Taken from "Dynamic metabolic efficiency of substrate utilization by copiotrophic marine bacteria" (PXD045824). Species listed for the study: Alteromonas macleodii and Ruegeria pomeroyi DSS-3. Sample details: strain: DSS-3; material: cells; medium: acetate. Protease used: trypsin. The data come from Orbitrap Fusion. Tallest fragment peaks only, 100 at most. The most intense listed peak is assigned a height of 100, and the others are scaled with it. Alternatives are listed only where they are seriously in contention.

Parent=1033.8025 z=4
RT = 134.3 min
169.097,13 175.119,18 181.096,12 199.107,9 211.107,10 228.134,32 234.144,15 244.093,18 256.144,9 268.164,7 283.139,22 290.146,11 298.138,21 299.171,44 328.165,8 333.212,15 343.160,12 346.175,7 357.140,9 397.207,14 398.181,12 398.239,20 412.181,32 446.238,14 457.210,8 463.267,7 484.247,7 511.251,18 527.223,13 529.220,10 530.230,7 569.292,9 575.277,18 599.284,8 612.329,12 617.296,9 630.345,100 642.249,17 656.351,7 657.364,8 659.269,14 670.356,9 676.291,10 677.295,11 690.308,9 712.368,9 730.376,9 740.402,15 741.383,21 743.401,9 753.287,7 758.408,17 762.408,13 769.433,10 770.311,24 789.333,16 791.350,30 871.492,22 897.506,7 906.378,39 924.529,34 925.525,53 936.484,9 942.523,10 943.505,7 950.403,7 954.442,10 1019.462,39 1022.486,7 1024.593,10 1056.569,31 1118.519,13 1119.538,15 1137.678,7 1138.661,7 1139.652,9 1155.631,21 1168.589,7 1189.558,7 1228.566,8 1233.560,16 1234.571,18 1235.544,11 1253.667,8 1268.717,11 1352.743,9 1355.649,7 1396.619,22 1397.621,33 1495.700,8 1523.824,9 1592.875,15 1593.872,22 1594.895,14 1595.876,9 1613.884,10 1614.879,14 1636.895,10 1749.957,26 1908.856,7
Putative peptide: VQAVVNELQGEKIDIIPWNEDQPTFLVNALQPAEVSK
ID confidence: fairly high
Also possible: none close
PTMs: none | Formula: C186H295N47O59 | Calculated mass: 4131.1528 Da | Backbone bonds with an ion: 17 of 36 | Taxon: Ruegeria pomeroyi | Measured neutral mass: 4131.181 Da | Stretches of unproven order: V1-Q2, V5-E7, L8-D14, P17-Q22, P23-F25, P32-E34, S36-K37
Marked peaks:
* 630.35 = y6
* 299.17 = b3
* 228.13 = b2
* 1056.57 = y10
* 1749.96 = b16
* 770.31 = int PWNEDQ
* 871.49 = y8
* 741.38 = y7-NH3
* 298.14 = int PAE
* 1155.63 = y11
* 398.24 = b4
* 758.41 = y7
* 642.25 = int PWNED
* 234.14 = y2
* 740.40 = b7
* 333.21 = y3
* 397.21 = int PAEV
* 1614.88 = y15 isotope
* 762.41 = b14 2+
* 527.22 = int PWNE
* 343.16 = int VNE
* 398.18 = int PWN
* 612.33 = y6-H2O
* 1268.72 = y12
* 942.52 = y9
* 1636.90 = b15
* 211.11 = b2-NH3
* 1613.88 = y15
* 1523.82 = b14
* 1595.88 = y15-H2O
* 328.17 = int PTF-H2O
* 346.18 = int PTF
Probable second peptide in the scan: ATLEMALMGDGVPANEVYDVLDTDEGVDR (3+), giving y1 175.12, y2 290.15, y4 446.24, y5 575.28, b6 617.30, y6 690.31, b7 730.38, y7 791.35, y8 906.38, y9 1019.46, b12 1189.56, y11 1233.56, y12 1396.62